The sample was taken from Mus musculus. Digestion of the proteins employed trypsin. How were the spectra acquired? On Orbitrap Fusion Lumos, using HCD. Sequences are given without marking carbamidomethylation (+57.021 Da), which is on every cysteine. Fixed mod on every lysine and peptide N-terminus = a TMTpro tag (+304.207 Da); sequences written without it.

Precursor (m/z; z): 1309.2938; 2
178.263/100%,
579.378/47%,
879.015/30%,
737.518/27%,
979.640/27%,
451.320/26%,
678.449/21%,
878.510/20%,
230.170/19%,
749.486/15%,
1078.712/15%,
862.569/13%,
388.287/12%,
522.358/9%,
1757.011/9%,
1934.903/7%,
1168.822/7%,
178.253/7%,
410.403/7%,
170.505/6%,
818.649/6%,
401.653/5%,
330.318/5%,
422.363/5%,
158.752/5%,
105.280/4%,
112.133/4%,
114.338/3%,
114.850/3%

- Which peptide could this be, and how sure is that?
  {"KLEVYQSIADLAVGAK": "almost certain"}

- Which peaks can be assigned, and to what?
  y1 = 451.320, y2 = 522.358, y3 = 579.378, y4 = 678.449, b1 = 737.518, y5 = 749.486, y6 = 862.569, b10++ = 878.510, b10++ isotope = 879.015, b3 = 979.640, b4 = 1078.712

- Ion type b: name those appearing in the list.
  b1, b3, b4 and b10.

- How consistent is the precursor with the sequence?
  Theoretical m/z 1309.2909; mass error +2.2 ppm.

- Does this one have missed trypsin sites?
  missed=1; after K1.

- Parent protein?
  Myosin-binding protein C, cardiac-type (Mybpc3, O70468), residues 540 to 555.